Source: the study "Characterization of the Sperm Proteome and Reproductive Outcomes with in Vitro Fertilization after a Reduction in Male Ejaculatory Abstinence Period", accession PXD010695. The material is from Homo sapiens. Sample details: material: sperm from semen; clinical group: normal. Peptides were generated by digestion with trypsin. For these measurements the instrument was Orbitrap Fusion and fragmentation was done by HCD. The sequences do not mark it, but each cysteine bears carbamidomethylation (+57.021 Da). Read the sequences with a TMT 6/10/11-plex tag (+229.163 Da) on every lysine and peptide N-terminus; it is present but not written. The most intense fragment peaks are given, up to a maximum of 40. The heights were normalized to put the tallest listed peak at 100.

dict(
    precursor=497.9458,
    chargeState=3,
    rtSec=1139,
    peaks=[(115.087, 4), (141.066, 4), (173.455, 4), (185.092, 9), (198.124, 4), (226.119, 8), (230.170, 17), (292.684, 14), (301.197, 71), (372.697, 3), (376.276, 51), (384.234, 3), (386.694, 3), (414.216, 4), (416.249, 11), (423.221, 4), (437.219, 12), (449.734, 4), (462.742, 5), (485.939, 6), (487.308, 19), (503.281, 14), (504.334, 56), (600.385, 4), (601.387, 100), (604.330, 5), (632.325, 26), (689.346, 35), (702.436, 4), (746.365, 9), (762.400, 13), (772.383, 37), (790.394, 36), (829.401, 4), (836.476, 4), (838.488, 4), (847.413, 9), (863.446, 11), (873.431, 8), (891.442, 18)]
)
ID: WSEGTTPQK
Confidence in the match: confident
PTMs: only the fixed ones; Calculated mass: 1490.8135 Da; Precursor mass error: +1.4 ppm; Intensity explained: 85%; Cleavages seen: 8 of 8; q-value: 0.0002; Protein match: Calcium-binding tyrosine phosphorylation-regulated protein (CABYR, O75952); Measured neutral mass: 1490.816 Da
Annotated peaks: int PQ-CO 198.124; int PQ 226.119; cleaved tag 230.170; y3-NH3²⁺ 292.684; y3²⁺ 301.197; y1 376.276; b1 416.249; y2-NH3 487.308; b2 503.281; y2 504.334; y3 601.387; a3 604.330; b3 632.325; b4 689.346; y4 702.436; a5 762.400; b5-H2O 772.383; b5 790.394; a6 863.446; b6-H2O 873.431; b6 891.442